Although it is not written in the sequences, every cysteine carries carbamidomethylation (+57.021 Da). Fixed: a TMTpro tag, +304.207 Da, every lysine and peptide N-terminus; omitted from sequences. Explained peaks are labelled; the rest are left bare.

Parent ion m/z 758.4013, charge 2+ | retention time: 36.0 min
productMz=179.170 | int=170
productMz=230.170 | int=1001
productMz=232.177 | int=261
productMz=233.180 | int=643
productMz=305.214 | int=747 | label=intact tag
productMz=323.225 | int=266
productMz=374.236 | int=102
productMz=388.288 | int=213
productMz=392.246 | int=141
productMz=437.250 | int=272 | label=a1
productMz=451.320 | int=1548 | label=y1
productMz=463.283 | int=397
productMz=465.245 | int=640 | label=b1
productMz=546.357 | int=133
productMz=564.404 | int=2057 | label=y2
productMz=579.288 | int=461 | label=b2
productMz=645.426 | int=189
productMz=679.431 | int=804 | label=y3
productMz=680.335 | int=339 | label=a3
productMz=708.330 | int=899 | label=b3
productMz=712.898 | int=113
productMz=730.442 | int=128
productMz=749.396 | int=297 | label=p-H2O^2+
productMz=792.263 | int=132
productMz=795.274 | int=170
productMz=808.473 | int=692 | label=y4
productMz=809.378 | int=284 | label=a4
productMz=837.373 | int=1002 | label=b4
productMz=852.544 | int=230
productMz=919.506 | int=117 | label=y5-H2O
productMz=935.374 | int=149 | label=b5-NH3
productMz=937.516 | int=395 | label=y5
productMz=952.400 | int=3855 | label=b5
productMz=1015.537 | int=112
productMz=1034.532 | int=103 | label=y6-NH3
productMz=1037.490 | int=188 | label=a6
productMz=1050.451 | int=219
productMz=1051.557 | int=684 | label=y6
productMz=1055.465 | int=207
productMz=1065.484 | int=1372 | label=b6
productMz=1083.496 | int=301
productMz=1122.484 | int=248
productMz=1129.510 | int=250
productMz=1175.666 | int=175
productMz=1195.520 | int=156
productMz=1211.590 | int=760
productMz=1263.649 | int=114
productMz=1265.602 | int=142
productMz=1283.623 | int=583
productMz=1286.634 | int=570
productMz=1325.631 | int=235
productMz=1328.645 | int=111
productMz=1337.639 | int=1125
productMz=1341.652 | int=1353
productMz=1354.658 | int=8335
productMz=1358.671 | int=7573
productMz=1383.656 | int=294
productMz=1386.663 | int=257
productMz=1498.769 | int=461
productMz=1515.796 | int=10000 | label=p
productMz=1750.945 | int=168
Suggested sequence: CNEEDLK (high, 99%)
Mods: only the fixed ones; Calculated monoisotopic mass: 1514.7896 Da; Bond coverage: 6 of 6; From protein: Toll-interacting protein (Tollip, A2RUW1); Position in protein: 229-235; Measured neutral mass: 1514.788 Da; Stretches of unproven order: none

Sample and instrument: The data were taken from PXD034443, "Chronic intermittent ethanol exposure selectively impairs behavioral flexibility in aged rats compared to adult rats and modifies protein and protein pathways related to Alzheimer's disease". Source organism: Rattus norvegicus. Hippocampus homogenized in 8 M urea/HEPES by sonication, reduced with TCEP, alkylated with iodoacetamide, trypsin digested; TMTpro labelled, fractionated, phosphopeptides enriched for phospho runs; analysed on Q Exactive HF. Sample details: material: hippocampus; time: aged (70 weeks old at start); tmt mix: ethanol gavage and water gavage rats; fraction: 14. The enzyme used for digestion was trypsin. MS used: Q Exactive HF.